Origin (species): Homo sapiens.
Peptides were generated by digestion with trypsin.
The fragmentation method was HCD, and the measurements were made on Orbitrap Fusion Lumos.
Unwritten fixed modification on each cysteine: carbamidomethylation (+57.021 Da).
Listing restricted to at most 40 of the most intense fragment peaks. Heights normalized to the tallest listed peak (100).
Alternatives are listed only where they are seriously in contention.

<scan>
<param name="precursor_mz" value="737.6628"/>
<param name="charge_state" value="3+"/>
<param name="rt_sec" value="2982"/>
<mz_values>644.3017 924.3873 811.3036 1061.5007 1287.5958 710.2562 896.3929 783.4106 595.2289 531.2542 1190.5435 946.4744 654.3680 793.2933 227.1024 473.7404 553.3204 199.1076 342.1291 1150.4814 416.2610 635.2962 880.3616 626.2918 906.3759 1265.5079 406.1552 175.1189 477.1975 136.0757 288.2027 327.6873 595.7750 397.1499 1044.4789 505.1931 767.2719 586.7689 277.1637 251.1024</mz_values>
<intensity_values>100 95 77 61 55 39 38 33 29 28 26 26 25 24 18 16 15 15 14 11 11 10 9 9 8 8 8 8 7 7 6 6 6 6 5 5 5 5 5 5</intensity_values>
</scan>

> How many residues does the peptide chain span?
The peptide has 17 residues.

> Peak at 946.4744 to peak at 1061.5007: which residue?
The spacing comes out at 115.0263. That corresponds to aspartate (D), residue mass 115.0269.

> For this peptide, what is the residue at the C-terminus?
It is arginine (R).

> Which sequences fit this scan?
YRCN(+0.98)DTIPEDYETHQLR
Chance of being right: 98%

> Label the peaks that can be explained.
644.3017 y10^2+
924.3873 b7
811.3036 b6
1061.5007 y8
1287.5958 y10
710.2562 b5
896.3929 a7
783.4106 y6
595.2289 b4
531.2542 y8^2+
1190.5435 y9
946.4744 y7
654.3680 y5
793.2933 b6-H2O
227.1024 internal PE
473.7404 y7^2+
553.3204 y4
199.1076 internal PE-CO
342.1291 internal PED
1150.4814 b9
416.2610 y3
635.2962 y10-H2O^2+
906.3759 b7-H2O
1265.5079 b10
406.1552 b6^2+
175.1189 y1
136.0757 immonium Y
288.2027 y2
327.6873 y5^2+
595.7750 y9^2+
397.1499 b6-H2O^2+
1044.4789 y8-NH3
505.1931 internal PEDY
586.7689 y9-H2O^2+
277.1637 y4^2+

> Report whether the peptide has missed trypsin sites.
Yes, 1: after R2.